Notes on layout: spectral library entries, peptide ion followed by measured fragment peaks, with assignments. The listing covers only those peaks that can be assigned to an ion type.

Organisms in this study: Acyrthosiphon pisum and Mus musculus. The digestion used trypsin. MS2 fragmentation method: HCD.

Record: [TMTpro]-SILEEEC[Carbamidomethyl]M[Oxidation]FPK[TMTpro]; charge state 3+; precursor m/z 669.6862
120.0808 17 immonium F
241.0820 7 internal EE-H2O
259.0926 8 internal EE
274.6902 16 y2 2+
305.2146 8 cleaved tag
308.0735 5 internal C[Carbamidomethyl]M[Oxidation]
392.2468 9 b1
451.3202 28 y1
477.3358 3 a2
487.3204 3 b2-H2O
505.3308 24 b2
548.3728 100 y2
590.4202 3 a3
618.4149 40 b3
695.4413 13 y3
719.4641 3 a4
747.4571 48 b4
778.4798 2 y4-CH4SO
848.5049 3 a5
876.5002 28 b5
977.5493 5 a6
987.5341 3 b6-H2O
1005.5430 24 b6
1137.5778 2 a7
1165.5745 4 b7
Probability correct: 0.99

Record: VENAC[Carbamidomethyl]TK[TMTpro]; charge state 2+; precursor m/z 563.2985
158.0924 21 internal NA-CO
186.0873 15 internal NA
201.1234 41 a2
226.0823 11 internal EN-H2O
229.1183 48 b2
232.0750 5 internal AC[Carbamidomethyl]
244.0928 11 internal EN
297.1194 10 internal ENA-H2O
305.2146 8 cleaved tag
315.1300 9 internal ENA
343.1613 31 b3
346.1181 6 internal NAC[Carbamidomethyl]
386.2033 4 a4
414.1985 11 b4
451.3200 68 y1
534.3570 5 y2-H2O
552.3676 100 y2
694.3884 4 y3-H2O
695.3716 3 y3-NH3
712.3979 78 y3
783.4351 29 y4
880.4512 5 y5-NH3
897.4785 15 y5
1008.5109 2 y6-H2O
1009.4955 3 y6-NH3
Probability correct: 0.99